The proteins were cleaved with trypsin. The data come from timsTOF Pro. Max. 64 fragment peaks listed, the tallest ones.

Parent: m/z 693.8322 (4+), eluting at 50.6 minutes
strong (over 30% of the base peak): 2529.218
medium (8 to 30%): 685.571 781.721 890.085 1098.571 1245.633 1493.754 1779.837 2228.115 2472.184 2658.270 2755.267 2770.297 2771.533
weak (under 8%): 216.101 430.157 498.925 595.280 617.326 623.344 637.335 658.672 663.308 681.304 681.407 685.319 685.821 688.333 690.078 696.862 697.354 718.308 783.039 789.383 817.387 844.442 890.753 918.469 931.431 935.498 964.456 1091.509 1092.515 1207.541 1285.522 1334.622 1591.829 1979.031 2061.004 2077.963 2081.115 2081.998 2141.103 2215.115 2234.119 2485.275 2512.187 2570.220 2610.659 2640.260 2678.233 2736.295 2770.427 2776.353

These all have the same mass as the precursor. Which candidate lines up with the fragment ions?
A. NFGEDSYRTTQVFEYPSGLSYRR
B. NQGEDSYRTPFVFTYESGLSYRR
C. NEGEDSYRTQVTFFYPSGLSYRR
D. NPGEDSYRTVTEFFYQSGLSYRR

Best fit: C
b and y ions matched in the spectrum: 3 for A, 2 for B, 12 for C and 1 for D.

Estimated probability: 0.99
Fragment ions: y8 935.498 | y9 1098.571 | y10 1245.633 | y11^2 696.862 | y12 1493.754 | y17 2141.103 | y18 2228.115 | y19^3 781.721 | y20 2472.184 | y21 2529.218 | y22 2658.270 | b4 430.157 | y8-NH3 918.469 | y11-NH3^2 688.333 | y21-NH3 2512.187 | y22-H2O 2640.260 | a2 216.101